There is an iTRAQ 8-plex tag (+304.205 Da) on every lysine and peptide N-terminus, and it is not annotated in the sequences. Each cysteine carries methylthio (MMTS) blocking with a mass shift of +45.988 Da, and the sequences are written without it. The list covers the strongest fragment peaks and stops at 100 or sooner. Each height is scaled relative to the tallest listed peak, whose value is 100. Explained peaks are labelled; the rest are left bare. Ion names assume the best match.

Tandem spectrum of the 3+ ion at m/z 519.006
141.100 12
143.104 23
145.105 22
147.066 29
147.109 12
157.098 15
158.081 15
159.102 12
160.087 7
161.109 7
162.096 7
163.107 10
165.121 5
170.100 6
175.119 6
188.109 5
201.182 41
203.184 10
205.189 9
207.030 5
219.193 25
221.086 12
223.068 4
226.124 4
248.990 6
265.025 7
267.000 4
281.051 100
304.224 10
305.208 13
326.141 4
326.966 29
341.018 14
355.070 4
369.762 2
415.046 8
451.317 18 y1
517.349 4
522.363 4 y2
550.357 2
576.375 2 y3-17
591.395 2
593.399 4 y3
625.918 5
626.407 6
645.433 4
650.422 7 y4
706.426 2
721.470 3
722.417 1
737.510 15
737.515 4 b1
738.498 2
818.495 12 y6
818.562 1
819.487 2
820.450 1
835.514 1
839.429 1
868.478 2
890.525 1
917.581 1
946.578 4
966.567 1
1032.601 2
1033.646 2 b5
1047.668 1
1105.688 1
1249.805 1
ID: KPAGAAK
Assignment confidence: 90%
Mods: only the fixed ones; Matched intensity: 9%; Bond coverage: 5 of 6; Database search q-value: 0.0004; Order not fixed by the main ion series: P2-A3

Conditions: The origin of the sample is Homo sapiens. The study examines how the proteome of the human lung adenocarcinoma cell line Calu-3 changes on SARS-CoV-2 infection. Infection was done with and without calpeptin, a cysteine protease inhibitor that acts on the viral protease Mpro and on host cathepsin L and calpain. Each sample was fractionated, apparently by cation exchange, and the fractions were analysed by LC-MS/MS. Sample details: strain: Calu-3; material: cells. Proteins were proteolysed with trypsin. The instrument used was TripleTOF 5600.